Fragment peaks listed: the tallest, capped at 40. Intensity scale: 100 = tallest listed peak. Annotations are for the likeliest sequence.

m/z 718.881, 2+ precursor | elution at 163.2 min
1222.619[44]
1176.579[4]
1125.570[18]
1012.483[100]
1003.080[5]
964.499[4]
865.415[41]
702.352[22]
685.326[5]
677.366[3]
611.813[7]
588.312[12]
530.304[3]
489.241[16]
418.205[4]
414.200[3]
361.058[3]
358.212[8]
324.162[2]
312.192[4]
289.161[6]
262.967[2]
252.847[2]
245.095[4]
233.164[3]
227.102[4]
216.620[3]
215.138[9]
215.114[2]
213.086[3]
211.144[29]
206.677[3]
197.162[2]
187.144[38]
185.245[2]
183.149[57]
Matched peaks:
289.16: y3 +GGR
418.21: y4 +E
489.24: y5 +A
588.31: y6 +V
702.35: y7 +N
865.42: y8 +Y
1012.48: y9 +F
1125.57: y10 +I
1222.62: y11 +P
611.81: y11^2
215.14: b2 +TL
312.19: b3 +P
215.11: y2-17
685.33: y7-17
187.14: a2
183.15: int LP-28
211.14: int LP
358.21: int PIF
414.20: int NVAE
Likeliest peptide: TLPIFYNVAEGGR
Assignment confidence: firm, 99%
From protein: Glutamate synthase [NADPH] large chain (gltB, Q8KFC6) | Protein positions: 596-608 | Termini: one end was not made by the enzyme

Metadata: The material is from Chlorobaculum tepidum TLS. Conditions of this sample: material: whole cell lysate; time: 40 hours post incubation. Proteins were digested with trypsin. Ions fragmented via HCD.